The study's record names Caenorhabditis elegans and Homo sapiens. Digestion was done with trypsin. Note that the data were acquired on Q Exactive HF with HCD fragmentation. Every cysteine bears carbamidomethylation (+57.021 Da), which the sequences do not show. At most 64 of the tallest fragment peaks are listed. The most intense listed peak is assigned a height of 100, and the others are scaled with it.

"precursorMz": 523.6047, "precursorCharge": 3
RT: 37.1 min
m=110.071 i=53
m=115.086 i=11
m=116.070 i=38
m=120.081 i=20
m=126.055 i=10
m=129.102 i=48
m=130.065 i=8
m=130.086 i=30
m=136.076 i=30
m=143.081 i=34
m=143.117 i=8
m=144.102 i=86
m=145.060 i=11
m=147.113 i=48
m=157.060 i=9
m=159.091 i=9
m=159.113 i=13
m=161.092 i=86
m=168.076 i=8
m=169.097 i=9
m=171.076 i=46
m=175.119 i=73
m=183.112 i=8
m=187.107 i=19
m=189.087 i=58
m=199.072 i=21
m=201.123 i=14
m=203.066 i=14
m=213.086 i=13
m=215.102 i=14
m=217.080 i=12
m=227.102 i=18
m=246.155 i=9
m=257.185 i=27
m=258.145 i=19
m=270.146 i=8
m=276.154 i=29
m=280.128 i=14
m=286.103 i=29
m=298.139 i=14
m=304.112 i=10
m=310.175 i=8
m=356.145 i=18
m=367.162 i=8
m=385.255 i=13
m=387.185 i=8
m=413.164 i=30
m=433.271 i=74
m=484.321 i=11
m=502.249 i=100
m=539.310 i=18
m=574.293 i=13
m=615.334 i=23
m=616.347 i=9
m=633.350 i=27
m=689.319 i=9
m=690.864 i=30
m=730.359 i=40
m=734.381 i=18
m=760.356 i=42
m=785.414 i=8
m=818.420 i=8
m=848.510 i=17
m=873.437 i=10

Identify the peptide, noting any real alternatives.
TSDSTPDPQRVPLR
Match probability: 0.99
Other possibilities: -

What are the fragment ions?
161.092 (a_2) | 171.076 (b_2-H2O) | 175.119 (y_1) | 189.087 (b_2) | 286.103 (b_3-H2O) | 304.112 (b_3) | 385.255 (y_3) | 433.271 (y_7++) | 484.321 (y_4) | 539.310 (y_9++) | 633.350 (y_11++) | 690.864 (y_12++) | 734.381 (y_13++) | 848.510 (y_7-NH3)

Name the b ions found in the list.
b2 and b3.

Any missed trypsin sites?
The missed-cleavage count is 1, with no cut after R10.

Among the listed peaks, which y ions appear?
y1, y3, y4, y7, y9, y11, y12 and y13.

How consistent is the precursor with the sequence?
Calculated m/z 523.6058 implies an error of -2.0 ppm.